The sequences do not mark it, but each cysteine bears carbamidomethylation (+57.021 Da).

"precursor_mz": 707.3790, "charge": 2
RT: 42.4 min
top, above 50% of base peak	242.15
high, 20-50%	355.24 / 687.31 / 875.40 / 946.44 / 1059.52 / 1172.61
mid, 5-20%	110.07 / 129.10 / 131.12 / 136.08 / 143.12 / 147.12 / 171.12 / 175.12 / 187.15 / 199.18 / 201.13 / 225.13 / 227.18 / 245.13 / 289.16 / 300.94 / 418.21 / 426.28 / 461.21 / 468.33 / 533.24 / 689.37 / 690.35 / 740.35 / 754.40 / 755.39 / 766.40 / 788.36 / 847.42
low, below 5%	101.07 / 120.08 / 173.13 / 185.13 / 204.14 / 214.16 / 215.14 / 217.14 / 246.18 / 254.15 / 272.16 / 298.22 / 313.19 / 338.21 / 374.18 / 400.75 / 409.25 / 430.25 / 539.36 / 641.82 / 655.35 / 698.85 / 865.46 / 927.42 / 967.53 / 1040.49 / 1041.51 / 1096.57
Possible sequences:
1) LQIIASTPGN(+0.98)ENR (prob. 99%)
Mods: deamidation on N10; Calculated monoisotopic mass: 1412.7260 Da; Matched intensity: 69%; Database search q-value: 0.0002; From protein: Mannose-6-phosphate isomerase (manA, A0A7Z8D3J7); Species: Carnobacterium divergens; Stretches of unproven order: L1-Q2, P8-G9
Peak labels:
  101.07 Q immonium
  175.12 y1
  185.13 IA internal
  199.18 II-CO internal
  214.16 a2
  225.13 b2-NH3
  227.18 II internal
  242.15 b2
  254.15 IAS-H2O internal
  272.16 IAS internal
  289.16 y2
  298.22 IIA internal
  338.21 b3-NH3
  355.24 b3
  418.21 y3
  426.28 QIIA internal
  468.33 b4
  533.24 y4
  539.36 b5
  687.31 y6
  788.36 y7
  875.40 y8
  946.44 y9
  1041.51 y10-H2O
  1059.52 y10
  1172.61 y11

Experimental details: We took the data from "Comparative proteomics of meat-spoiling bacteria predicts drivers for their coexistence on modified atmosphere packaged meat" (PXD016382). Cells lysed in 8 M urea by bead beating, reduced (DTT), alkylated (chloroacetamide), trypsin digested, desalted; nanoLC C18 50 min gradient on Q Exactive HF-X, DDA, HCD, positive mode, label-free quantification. Sample conditions: material: bacterial cells; medium: meat simulation medium; time: exponential growth phase. Cleaved with trypsin. Recorded with HCD fragmentation (instrument: Q Exactive HF-X).